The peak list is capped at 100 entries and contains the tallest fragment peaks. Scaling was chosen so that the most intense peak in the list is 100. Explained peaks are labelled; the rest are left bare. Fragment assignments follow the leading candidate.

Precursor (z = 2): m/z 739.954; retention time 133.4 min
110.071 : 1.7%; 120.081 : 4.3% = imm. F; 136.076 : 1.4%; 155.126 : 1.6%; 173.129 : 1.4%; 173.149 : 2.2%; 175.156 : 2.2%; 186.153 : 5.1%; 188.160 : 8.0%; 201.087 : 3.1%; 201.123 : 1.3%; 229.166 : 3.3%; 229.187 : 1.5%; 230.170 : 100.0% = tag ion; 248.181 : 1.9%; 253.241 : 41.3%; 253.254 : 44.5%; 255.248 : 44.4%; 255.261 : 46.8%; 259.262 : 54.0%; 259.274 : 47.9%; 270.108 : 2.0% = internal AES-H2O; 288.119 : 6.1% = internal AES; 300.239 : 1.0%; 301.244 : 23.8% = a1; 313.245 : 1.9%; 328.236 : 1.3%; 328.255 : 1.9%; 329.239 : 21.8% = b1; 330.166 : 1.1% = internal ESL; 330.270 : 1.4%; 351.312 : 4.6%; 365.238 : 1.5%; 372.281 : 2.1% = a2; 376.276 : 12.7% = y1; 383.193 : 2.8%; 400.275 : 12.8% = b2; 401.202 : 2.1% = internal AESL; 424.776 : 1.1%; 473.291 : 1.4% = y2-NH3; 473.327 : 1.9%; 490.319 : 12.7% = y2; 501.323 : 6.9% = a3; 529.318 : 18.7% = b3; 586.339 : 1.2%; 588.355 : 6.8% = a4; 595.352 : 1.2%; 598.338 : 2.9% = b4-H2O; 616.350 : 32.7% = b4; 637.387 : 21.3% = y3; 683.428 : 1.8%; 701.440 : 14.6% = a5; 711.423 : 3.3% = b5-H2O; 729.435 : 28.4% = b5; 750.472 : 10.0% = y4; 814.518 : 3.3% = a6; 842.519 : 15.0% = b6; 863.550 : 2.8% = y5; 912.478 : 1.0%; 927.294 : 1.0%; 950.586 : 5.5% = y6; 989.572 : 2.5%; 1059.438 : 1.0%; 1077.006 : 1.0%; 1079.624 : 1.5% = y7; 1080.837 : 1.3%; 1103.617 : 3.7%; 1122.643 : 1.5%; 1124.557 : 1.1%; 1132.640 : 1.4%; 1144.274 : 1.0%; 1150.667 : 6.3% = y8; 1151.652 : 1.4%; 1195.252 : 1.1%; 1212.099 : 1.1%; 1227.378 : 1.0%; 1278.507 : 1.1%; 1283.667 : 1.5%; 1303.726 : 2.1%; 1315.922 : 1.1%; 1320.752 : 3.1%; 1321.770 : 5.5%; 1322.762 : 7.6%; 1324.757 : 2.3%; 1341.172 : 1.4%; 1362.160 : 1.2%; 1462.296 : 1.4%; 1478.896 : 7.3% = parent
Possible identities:
1. [TMT6plex]-VAESLIFNK[TMT6plex] (prob. 99%)
Mods: a TMT 6/10/11-plex tag on the N-terminus and a TMT 6/10/11-plex tag on K9
Molecular formula: C63[13C]8H117N13[15N]2O18
Calculated mass: 1477.8910 Da
Share of listed intensity explained: 50%
Cleavages seen: 8 of 8
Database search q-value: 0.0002
Taxon: Mytilus galloprovincialis
Order not fixed by the main ion series: none

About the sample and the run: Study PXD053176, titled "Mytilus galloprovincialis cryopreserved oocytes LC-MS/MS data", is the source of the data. The sample originates from Mytilus galloprovincialis. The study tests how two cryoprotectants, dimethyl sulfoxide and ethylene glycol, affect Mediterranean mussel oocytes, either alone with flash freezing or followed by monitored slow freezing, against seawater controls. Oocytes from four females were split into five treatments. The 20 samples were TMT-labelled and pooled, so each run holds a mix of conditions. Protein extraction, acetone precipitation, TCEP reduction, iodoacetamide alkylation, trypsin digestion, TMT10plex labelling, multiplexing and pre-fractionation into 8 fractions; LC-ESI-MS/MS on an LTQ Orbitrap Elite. Sample details: material: oocytes; multiplexed conditions: seawater control, DMSO 1.5 M, ethylene glycol 1.5 M, each cryoprotectant with flash freezing or monitored slow freezing; fraction: 6. Enzyme: trypsin. Tandem mass spectra were obtained on LTQ Orbitrap Elite.